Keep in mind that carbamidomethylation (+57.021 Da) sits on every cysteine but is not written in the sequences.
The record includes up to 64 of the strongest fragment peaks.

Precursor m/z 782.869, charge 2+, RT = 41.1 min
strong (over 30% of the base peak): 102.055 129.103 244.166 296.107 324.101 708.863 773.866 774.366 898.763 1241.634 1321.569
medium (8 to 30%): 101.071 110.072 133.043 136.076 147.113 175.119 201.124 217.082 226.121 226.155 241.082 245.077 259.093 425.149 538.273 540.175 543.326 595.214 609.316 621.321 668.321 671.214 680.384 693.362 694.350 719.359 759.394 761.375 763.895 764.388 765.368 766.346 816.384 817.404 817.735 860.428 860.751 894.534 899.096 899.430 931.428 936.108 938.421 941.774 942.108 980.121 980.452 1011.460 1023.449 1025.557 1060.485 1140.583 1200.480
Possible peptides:
1) CYTDMITHGNKPK | 0.99
Modifications: only the fixed ones; Chemical formula: C66H105N19O21S2; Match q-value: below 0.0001; Observed mass: 1563.723 Da; Order taken from the database: C1-Y2, I6-T7, G9-K11
Peak annotations: {"110.07": "immonium H", "129.10": "y1-H2O", "133.04": "a1", "136.08": "immonium Y", "147.11": "y1", "217.08": "internal TD", "226.16": "y2-H2O", "244.17": "y2", "296.11": "a2", "324.10": "b2", "425.15": "b3", "540.18": "b4", "543.33": "y5", "621.32": "y11²⁺", "671.21": "b5", "680.38": "y6", "773.87": "precursor-H2O²⁺", "1025.56": "y9", "1140.58": "y10", "1241.63": "y11", "1321.57": "b11"}

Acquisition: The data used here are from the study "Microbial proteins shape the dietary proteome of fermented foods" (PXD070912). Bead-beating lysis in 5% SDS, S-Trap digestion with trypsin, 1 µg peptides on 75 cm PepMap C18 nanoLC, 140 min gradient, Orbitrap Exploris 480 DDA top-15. Sample conditions: material: tempeh; extract: SDS lysate, S-Trap tryptic peptides. Enzyme: trypsin. Note that the data were acquired on Orbitrap Exploris 480 with HCD fragmentation.